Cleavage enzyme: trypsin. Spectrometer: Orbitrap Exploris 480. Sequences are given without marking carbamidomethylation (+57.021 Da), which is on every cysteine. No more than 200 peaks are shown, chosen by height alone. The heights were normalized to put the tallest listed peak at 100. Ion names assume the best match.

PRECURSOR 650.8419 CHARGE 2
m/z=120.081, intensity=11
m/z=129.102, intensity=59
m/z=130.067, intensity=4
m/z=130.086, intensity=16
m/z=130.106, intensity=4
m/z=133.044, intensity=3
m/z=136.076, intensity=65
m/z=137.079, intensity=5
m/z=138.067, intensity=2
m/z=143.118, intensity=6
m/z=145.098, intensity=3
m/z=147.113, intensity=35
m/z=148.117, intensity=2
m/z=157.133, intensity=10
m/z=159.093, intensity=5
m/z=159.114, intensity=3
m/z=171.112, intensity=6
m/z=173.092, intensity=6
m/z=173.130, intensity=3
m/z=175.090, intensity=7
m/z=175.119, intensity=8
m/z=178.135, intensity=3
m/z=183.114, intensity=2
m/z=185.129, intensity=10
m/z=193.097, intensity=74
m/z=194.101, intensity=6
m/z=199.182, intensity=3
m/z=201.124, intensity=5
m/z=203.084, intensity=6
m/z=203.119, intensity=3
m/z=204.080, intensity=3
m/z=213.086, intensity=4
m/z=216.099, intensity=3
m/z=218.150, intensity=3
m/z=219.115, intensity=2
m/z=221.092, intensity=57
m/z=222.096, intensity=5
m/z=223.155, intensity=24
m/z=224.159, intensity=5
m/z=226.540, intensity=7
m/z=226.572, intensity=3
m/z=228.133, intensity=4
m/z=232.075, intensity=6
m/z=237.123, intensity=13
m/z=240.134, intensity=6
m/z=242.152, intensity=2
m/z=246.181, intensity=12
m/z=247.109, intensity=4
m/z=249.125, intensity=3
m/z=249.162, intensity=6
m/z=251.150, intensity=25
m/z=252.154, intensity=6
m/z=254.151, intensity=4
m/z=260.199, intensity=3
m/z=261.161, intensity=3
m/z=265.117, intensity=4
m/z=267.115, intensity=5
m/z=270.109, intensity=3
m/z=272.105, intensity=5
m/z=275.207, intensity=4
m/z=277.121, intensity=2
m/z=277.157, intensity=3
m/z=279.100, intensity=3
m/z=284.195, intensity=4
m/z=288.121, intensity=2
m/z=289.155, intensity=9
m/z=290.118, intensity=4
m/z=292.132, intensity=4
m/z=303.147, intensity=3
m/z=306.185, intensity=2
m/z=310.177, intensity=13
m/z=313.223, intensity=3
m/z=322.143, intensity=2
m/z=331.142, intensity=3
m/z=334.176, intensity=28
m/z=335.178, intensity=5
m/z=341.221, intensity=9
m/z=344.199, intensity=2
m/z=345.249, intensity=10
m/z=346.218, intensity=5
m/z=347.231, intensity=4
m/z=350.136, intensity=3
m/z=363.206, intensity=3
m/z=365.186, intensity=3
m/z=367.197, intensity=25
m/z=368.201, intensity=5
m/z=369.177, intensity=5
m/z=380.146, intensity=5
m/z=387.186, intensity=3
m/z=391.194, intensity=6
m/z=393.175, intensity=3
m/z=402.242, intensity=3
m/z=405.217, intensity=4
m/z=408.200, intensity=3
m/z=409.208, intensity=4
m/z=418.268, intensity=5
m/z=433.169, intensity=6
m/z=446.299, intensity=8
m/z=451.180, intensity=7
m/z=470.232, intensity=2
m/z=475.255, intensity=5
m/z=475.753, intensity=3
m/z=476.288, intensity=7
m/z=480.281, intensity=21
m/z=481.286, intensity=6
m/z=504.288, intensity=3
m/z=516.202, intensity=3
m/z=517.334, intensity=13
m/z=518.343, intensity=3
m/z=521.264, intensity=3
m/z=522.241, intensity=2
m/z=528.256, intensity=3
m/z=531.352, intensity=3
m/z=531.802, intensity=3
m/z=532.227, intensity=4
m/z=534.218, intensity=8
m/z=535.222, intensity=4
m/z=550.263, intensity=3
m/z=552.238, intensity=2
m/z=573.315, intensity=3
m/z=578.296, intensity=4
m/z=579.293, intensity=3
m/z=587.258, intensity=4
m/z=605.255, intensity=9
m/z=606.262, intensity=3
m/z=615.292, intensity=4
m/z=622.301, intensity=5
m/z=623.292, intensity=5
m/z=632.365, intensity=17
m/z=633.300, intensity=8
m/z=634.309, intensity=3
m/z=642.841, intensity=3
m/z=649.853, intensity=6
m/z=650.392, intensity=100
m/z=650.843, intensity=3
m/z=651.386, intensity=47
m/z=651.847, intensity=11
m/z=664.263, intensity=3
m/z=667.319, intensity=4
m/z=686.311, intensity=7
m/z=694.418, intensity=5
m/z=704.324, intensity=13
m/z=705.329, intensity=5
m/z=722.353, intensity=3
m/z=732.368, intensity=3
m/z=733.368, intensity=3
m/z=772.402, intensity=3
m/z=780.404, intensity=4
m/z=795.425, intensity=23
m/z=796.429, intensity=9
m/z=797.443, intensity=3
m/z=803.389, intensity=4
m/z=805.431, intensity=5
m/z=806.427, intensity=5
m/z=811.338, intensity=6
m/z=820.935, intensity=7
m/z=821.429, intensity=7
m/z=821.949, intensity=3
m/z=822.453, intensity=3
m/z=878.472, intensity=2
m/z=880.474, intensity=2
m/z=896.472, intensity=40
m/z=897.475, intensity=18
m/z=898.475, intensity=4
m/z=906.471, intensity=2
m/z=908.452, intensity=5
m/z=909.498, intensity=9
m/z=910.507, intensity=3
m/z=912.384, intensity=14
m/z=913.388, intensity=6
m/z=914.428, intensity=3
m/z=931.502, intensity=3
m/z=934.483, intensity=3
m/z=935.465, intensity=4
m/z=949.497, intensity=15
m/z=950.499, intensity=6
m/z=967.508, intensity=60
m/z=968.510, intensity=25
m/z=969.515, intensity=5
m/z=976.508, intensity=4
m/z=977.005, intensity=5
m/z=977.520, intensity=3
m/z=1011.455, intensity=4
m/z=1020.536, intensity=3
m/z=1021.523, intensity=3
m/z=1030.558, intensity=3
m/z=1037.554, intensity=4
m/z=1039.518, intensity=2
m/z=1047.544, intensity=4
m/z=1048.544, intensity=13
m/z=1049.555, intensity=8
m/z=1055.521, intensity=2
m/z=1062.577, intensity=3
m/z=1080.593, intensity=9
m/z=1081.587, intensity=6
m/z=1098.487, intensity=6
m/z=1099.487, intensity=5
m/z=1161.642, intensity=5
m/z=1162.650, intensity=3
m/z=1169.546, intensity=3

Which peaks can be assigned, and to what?
- 129.10: y1-H2O
- 130.09: y1-NH3
- 130.11: y1-H2O M+1
- 136.08: immonium Y
- 137.08: immonium Y M+1
- 145.10: internal AT-CO
- 147.11: y1
- 148.12: y1 M+1
- 157.13: internal IA-CO
- 173.09: internal AT
- 173.13: internal TV-CO
- 183.11: internal TV-H2O
- 185.13: internal IA
- 193.10: a2
- 194.10: a2 M+1
- 201.12: internal TV
- 203.08: b2-H2O
- 221.09: b2
- 222.10: b2 M+1
- 237.12: internal TY-CO
- 246.18: y2
- 247.11: internal TY-H2O
- 249.16: internal YI-CO
- 265.12: internal TY
- 270.11: internal DAT-H2O
- 277.16: internal YI
- 279.10: internal YD
- 288.12: internal DAT
- 306.19: a3
- 334.18: b3
- 335.18: b3 M+1
- 345.25: y3
- 350.14: internal YDA
- 380.15: internal TYD
- 387.19: internal DATV
- 405.22: b4
- 446.30: y4
- 451.18: internal ATYD
- 475.26: y9-H2O++
- 475.75: y9-H2O++ M+1
- 517.33: y5
- 518.34: y5 M+1
- 632.37: y6
- 650.84: precursor++
- 795.43: y7
- 796.43: y7 M+1
- 896.47: y8
- 897.48: y8 M+1
- 898.48: y8 M+2
- 949.50: y9-H2O
- 950.50: y9-H2O M+1
- 967.51: y9
- 968.51: y9 M+1
- 969.52: y9 M+2
- 1062.58: y10-H2O
- 1080.59: y10
- 1081.59: y10 M+1

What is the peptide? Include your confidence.
#1 GYIATYDATVVK | firm, 99%

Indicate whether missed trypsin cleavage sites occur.
The peptide contains none.

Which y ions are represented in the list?
y1, y2, y3, y4, y5, y6, y7, y8, y9 and y10.

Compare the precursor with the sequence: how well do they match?
Calculated m/z: 650.8428; error: -1.4 ppm.

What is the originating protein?
Glutamyl-tRNA(Gln) amidotransferase subunit A (gatA, H9UEJ7), residues 84 to 95.